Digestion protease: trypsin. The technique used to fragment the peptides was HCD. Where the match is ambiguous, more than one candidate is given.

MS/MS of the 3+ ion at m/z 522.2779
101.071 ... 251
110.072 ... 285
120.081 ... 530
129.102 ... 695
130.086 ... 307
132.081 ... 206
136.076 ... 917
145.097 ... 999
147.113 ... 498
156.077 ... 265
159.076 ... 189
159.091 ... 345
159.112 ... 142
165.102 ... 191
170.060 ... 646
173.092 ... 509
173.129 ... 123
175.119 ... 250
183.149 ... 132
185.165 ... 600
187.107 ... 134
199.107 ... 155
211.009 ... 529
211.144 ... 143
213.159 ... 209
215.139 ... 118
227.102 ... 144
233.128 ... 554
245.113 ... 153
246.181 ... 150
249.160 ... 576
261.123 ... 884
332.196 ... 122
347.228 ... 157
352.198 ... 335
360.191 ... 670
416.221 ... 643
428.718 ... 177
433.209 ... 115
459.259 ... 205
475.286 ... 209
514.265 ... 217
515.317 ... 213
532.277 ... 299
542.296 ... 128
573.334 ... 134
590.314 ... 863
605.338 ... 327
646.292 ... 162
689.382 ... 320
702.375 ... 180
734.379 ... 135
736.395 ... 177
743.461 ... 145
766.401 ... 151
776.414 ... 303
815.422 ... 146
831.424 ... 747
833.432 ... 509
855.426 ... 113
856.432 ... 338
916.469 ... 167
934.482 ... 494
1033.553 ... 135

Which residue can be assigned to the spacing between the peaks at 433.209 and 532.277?
A difference of 99.068 is observed; it matches valine (V), residue mass 99.068.

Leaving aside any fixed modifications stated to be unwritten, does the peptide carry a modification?
No.

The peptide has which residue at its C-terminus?
Lysine (K).

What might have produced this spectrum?
1) TAPYVVTGSVDQTVK [almost certain]

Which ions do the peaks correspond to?
145.097 a2, 136.076 immonium Y, 590.314 y5, 129.102 y1-H2O, 360.191 int PYV, 173.092 b2, 833.432 y8, 147.113 y1, 934.482 y9, 689.382 y6, 130.086 y1-NH3, 776.414 y7, 532.277 b5, 101.071 immonium Q, 514.265 b5-H2O, 475.286 y4, 459.259 int PYVV, 916.469 y9-H2O, 347.228 y3, 246.181 y2, 815.422 y8-H2O, 1033.553 y10, 433.209 b4

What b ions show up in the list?
b2, b4 and b5.

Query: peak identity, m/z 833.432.
What appears at m/z 833.432 is y8, namely the last 8 residues (GSVDQTVK), charge 1+.